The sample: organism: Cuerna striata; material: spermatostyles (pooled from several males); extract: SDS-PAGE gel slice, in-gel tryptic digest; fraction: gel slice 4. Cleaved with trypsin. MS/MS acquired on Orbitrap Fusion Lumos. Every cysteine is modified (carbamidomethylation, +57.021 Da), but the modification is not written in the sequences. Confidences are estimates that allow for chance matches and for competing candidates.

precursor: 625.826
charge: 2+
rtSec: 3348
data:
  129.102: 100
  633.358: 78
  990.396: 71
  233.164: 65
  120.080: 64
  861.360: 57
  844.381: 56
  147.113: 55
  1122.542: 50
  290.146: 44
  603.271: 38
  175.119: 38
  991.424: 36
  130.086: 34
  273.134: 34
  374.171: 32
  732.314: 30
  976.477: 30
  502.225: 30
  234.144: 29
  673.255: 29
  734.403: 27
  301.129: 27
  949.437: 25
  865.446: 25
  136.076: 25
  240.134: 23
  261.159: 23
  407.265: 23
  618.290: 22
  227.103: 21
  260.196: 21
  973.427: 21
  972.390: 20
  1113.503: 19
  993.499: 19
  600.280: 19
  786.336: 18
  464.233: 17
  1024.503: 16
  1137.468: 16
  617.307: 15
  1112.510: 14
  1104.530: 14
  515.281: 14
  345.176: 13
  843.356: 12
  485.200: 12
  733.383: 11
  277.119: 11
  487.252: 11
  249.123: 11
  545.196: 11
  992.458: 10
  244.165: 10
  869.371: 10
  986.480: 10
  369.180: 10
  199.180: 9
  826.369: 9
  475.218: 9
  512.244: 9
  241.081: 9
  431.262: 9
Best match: KEQMTPEFLK
Est. probability: 0.99
Mods: none | Theoretical neutral mass: 1249.6377 Da | Order not shown by the fragments: P6-E7
Identified fragments:
120.080 Imm-F
129.102 y1-18
130.086 y1-17
147.113 y1
240.134 b2-18
260.196 y2
369.180 b3-17
374.171 int(PEF)
407.265 y3
475.218 int(TPEF)
487.252 int(PEFL)
600.280 b5-18
617.307 parent-17^2
618.290 b5
633.358 y5
734.403 y6
826.369 b7-18
844.381 b7
865.446 y7
973.427 b8-18
976.477 y8-17
993.499 y8
1104.530 b9
1122.542 y9
Likely co-fragmented peptide: LFEEETPDDR (2+), giving y1 175.119, b2 261.159, y2 290.146, y4 502.225, y5 603.271, y6 732.314, y7 861.360, y8 990.396, y9 1137.468